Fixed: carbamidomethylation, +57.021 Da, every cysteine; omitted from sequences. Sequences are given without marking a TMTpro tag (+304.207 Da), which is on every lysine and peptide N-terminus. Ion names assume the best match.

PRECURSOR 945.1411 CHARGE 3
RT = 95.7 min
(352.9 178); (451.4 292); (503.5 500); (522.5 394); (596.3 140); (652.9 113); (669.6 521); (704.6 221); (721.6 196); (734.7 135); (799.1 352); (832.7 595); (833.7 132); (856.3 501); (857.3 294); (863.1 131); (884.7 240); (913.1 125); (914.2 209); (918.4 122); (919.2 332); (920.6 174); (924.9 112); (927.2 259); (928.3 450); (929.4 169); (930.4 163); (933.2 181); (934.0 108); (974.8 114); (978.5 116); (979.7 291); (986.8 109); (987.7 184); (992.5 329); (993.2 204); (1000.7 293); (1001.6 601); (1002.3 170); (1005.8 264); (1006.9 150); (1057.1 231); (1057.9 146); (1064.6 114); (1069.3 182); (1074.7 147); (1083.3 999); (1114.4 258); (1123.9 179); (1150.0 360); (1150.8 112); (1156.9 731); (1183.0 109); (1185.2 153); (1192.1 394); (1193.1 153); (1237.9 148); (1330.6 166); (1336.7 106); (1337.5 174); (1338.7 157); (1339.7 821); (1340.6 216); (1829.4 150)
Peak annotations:
451.4	y1
522.5	y2
669.6	y3
832.7	y4
979.7	y5
1123.9	y7
1237.9	y8
704.6	b3
352.9	b3^2+
1005.8	b5
503.5	b5^2+
652.9	b8^2+
734.7	b9^2+
799.1	b10^2+
856.3	b11^2+
884.7	b12^2+
928.3	b13^2+
1001.6	b14^2+
1083.3	b15^2+
1156.9	b16^2+
1192.1	b17^2+
987.7	b5-H2O
919.2	b13-H2O^2+
992.5	b14-H2O^2+
833.7	y4 isotope
1006.9	b5 isotope
Top hit: RQDWDGELYENGSFYFAK
Assignment confidence: very strong
Mods: only the fixed ones | Calculated mass: 2832.4004 Da | Intensity explained: 56% | Bond coverage: 12 of 17 | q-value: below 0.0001 | Protein match: N-acylneuraminate cytidylyltransferase (CMAS, Q8NFW8) | Location: 204-221 | Observed mass: 2832.401 Da | Residues the ladder does not order: R1-D3, W4-D5, G6-L8

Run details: Species: Homo sapiens. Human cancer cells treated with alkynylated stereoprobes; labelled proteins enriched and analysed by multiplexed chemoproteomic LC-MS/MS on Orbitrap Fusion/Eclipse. Cleaved with trypsin. The method of fragmentation was CID. Fragment tolerance: 0.5 m/z.